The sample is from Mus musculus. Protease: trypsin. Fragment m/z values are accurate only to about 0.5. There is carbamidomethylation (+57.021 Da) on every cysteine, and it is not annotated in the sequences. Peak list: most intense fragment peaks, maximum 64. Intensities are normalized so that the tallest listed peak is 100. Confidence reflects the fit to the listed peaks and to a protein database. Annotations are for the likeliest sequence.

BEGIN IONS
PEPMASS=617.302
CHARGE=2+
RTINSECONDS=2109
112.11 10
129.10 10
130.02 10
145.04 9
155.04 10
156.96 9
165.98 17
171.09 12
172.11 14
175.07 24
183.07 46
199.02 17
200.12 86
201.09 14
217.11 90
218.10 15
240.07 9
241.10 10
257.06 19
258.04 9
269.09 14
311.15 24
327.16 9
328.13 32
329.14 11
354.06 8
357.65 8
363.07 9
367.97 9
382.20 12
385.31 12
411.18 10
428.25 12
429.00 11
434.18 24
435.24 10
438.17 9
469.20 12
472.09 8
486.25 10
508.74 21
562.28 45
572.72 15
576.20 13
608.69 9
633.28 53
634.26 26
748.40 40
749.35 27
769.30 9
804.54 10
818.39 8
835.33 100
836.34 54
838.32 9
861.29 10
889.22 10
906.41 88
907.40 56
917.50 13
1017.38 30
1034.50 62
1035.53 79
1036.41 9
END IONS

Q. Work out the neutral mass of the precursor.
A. Subtract 1.00728 from the m/z and multiply the result by 2: 1232.589 Da.

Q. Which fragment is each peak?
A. 175.07 y1 +R | 363.07 y3 +ST | 434.18 y4 +A | 562.28 y5 +Q | 748.40 y6 +W | 835.33 y7 +S | 906.41 y8 +A | 1034.50 y9 +Q | 200.12 b2 +AQ | 328.13 b3 +Q | 486.25 b5 +AS | 818.39 y7-NH3 | 183.07 b2-NH3 | 311.15 b3-NH3 | 382.20 b4-NH3 | 469.20 b5-NH3 | 172.11 a2 | 836.34 y7 isotope | 907.40 y8 isotope

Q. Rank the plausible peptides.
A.
#1 AQQASWQASTR - 0.99

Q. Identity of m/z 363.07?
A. m/z 363.07: y3, the last 3 residues (STR), charge 1+.

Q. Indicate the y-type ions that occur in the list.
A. y1, y3, y4, y5, y6, y7, y8 and y9.

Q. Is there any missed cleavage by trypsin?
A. None present.

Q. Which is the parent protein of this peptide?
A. Apolipoprotein B-100 (Apob, E9Q414), residues 3076 to 3086.